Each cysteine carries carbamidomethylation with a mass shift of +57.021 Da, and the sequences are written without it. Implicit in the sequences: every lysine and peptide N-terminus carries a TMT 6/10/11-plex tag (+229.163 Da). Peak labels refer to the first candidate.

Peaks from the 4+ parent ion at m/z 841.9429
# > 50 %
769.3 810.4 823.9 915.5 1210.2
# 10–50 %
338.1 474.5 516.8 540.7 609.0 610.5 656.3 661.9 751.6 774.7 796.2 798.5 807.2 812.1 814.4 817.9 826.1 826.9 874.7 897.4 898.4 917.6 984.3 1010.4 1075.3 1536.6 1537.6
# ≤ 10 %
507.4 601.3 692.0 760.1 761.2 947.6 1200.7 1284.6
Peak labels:
338.1 → y2 +YR
897.4 → y7
692.0 → y12++
1536.6 → y14 +PG
769.3 → y14++
1075.3 → y20++
810.4 → b6
947.6 → b7 +H
474.5 → b7++
609.0 → b10++ +PAT
915.5 → b16++
610.5 → b16+++
661.9 → b18+++ +PG
751.6 → b21+++ +PTA
1200.7 → y23-H2O++
774.7 → b13++ or y22+++
898.4 → y7 isotope
Best hit: ELPALGHPATPPHAPLPGPTASEPLAYDYR
Assignment confidence: 90%
Other possibilities: -
Mods: only the fixed ones
Monoisotopic mass: 3363.7455 Da
Intensity explained: 54%
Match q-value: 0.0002
Precursor neutral mass: 3363.742 Da

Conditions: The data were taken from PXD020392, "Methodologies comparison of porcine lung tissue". This one is from Sus scrofa domesticus. Sample conditions: material: lung tissue; tmt mix: control and hydrogen sulfide inhalation lung samples; fraction: fraction 4. enzyme=trypsin. Fragment spectra were generated by CID and measured on Orbitrap Fusion Lumos. Fragment m/z values are accurate only to about 0.5.